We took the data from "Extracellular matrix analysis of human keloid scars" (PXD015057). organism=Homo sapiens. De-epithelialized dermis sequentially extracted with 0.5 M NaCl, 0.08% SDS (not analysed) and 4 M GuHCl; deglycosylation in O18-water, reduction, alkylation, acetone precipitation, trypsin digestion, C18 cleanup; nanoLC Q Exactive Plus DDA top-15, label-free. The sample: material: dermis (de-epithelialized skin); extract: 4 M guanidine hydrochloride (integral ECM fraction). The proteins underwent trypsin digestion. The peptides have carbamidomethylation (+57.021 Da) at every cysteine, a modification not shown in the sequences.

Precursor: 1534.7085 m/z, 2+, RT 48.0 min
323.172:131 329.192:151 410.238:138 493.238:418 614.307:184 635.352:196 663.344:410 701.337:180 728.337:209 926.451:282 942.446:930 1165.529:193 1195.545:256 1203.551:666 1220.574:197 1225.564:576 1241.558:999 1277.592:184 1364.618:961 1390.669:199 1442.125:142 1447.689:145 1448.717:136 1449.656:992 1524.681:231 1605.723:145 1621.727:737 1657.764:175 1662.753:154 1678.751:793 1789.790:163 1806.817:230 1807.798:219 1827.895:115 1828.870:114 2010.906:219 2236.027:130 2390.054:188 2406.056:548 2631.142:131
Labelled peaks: y3+ +GPR 329.19, y6+ +GPM 614.31, y7+ +S 701.34, y10+ +P[Oxidation]GA 942.45, y13+ +P[Oxidation]GE 1241.56, y16+ +PGE 1524.68, y17+ +P 1621.73, y18+ +G 1678.75, y19+ +Q 1806.82, y21+ +GF 2010.91, y23+ +PQ 2236.03, y25+ +P[Oxidation]G 2406.06, y25++ 1203.55, y28+ +PGA 2631.14, y29++ +P 1364.62, y31++ +P[Oxidation]G 1449.66, b8+ 663.34, b15+ 1390.67, b16+ +G 1447.69, b20+ 1827.90, y19-NH3+ 1789.79, b4-H2O+ 323.17, a8+ 635.35, P[Oxidation]GPPGA internal 493.24
Suggested sequence: GLP[Oxidation]GPPGAP[Oxidation]GPQGFQGPPGEP[Oxidation]GEP[Oxidation]GASGPMGPR (prob. 0.35); alternatively GLP[Oxidation]GPPGAP[Oxidation]GPQGFQGPP[Oxidation]GEPGEP[Oxidation]GASGPMGPR (prob. 0.30)
Localization is not certain.